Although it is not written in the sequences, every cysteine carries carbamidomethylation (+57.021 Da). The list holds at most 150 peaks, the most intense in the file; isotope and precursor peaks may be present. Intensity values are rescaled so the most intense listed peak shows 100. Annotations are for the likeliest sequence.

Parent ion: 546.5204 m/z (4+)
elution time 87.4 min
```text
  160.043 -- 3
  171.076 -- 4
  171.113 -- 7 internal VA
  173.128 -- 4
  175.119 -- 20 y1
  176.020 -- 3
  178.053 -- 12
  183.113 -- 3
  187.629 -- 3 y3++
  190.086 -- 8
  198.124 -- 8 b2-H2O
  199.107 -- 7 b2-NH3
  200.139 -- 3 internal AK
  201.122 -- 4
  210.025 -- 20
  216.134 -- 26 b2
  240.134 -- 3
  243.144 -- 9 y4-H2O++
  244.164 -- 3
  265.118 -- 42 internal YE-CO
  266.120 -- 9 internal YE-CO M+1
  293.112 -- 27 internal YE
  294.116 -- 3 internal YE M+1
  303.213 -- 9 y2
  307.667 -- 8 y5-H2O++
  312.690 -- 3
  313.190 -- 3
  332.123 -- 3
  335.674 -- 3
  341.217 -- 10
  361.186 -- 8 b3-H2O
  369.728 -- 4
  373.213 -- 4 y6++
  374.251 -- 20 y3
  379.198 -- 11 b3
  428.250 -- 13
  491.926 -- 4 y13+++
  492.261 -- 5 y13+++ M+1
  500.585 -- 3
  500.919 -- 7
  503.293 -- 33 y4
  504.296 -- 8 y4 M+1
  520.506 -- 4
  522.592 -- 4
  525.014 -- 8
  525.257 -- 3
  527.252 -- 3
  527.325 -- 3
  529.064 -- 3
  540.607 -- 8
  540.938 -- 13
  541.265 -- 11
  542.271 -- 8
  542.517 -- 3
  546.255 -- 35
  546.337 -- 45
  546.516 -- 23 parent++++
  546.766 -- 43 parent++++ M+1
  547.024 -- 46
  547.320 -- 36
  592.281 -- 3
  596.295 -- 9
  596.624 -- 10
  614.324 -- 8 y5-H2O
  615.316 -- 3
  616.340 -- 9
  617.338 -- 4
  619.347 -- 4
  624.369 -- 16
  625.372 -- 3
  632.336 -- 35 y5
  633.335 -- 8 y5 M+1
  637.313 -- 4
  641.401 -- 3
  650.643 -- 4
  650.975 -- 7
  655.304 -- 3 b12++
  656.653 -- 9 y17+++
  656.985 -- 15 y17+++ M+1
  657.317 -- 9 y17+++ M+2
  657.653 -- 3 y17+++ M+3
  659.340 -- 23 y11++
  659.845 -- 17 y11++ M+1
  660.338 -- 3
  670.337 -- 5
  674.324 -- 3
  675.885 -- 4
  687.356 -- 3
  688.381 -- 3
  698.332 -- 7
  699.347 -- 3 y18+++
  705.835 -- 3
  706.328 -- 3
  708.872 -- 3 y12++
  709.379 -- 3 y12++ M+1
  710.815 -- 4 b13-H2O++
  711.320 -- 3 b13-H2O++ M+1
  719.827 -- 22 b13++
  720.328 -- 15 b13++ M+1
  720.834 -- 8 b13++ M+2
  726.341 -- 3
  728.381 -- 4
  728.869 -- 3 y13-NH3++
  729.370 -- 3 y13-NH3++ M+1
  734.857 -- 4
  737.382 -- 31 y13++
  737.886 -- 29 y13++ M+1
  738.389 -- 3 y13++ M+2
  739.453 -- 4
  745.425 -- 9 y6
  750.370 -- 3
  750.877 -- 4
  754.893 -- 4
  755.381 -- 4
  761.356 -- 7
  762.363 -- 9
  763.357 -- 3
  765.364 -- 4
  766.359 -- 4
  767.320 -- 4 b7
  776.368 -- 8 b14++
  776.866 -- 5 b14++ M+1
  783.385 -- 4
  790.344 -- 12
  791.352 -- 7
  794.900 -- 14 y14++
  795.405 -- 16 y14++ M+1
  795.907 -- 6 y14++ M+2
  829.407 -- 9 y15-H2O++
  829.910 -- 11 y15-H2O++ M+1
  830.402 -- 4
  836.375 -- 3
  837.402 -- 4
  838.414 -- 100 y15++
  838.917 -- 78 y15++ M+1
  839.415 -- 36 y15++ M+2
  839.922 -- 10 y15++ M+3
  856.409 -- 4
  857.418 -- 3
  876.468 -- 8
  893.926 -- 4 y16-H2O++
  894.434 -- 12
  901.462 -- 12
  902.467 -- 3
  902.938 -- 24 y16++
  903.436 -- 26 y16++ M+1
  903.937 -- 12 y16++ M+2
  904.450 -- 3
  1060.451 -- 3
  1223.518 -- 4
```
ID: SKYESDGVARSEELEEAKR (99%)
Modified residues: none
Theoretical neutral mass: 2182.0502 Da
Intensity explained: 62%
Bonds covered: 15 of 18
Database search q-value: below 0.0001
Measured neutral mass: 2182.052 Da
Order taken from the database: A9-E12

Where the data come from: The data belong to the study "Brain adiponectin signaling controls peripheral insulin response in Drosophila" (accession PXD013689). Derived from Drosophila melanogaster. The sample: material: whole larvae lysate; extract: anti-Myc immunoprecipitation. Digestion of the proteins employed trypsin. Data acquired on Q Exactive.